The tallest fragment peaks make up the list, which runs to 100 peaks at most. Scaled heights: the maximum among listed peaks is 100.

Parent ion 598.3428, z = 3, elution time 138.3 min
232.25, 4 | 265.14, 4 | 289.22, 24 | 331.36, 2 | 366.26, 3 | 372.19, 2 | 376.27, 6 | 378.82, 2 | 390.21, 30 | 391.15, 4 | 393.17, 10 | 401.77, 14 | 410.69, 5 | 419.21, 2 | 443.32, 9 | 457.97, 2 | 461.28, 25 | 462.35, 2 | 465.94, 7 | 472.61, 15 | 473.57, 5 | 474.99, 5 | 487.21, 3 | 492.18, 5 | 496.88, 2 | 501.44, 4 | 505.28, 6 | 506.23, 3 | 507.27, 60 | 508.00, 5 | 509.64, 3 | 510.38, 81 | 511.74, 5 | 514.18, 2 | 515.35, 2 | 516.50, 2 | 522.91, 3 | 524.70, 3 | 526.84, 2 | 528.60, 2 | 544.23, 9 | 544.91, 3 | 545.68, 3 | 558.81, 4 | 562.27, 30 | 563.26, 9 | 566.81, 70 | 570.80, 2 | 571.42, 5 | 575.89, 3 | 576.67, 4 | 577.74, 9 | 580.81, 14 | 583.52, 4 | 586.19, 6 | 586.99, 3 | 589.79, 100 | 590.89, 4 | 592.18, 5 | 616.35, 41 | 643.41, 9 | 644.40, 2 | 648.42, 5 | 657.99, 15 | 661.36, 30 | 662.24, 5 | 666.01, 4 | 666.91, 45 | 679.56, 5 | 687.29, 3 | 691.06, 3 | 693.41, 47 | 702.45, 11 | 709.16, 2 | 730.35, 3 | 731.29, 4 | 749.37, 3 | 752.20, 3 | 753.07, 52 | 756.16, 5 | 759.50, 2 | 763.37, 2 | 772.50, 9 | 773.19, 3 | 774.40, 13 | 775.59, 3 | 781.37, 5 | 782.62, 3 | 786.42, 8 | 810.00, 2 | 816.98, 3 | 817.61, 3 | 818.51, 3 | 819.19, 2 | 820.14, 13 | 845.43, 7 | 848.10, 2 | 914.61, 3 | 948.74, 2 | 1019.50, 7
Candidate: (+229.16)-SFLATAQALVTATGGR
Match confidence: firm
PTMs: a TMT 6/10/11-plex tag on the N-terminus
Mass error: +1.1 ppm
Matched intensity: 56%
Bonds covered: 9 of 15
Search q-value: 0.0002
Source protein: Ribonuclease P protein subunit p30 (PAPYR_3837, A0ABQ8ULP7)
Position in protein: 232-247
Protein's organism: Paratrimastix pyriformis
Observed mass: 1792.007 Da
Annotated peaks: [(289.22, "y3 or a1"), (372.19, "y4-H2O"), (390.21, "y4"), (391.15, "y4 iso1"), (443.32, "y5-H2O"), (461.28, "y5"), (462.35, "y5 iso1"), (510.38, "b8 2+"), (544.23, "y6-H2O"), (562.27, "y6"), (563.26, "y6 iso1"), (566.81, "b9 2+"), (616.35, "b10 2+"), (643.41, "y7-H2O"), (648.42, "b4"), (657.99, "b11-H2O 2+"), (661.36, "y7"), (662.24, "y7 iso1"), (666.91, "b11 2+"), (693.41, "b12-H2O 2+"), (702.45, "b12 2+"), (749.37, "b5"), (753.07, "b13 2+"), (772.50, "b14-H2O 2+"), (774.40, "y8"), (775.59, "y8 iso1"), (845.43, "y9"), (1019.50, "b8")]

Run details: Organism: Paratrimastix pyriformis. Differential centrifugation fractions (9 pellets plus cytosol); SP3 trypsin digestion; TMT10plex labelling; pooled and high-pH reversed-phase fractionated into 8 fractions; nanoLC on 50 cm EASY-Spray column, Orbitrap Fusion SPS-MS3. Sample details: material: cells; tmt channels: differential centrifugation subcellular fractions (LOPIT). Digestion: trypsin. How were the spectra acquired? On Orbitrap Fusion, using CID. Low-resolution MS/MS; allow 0.5 m/z on fragment masses.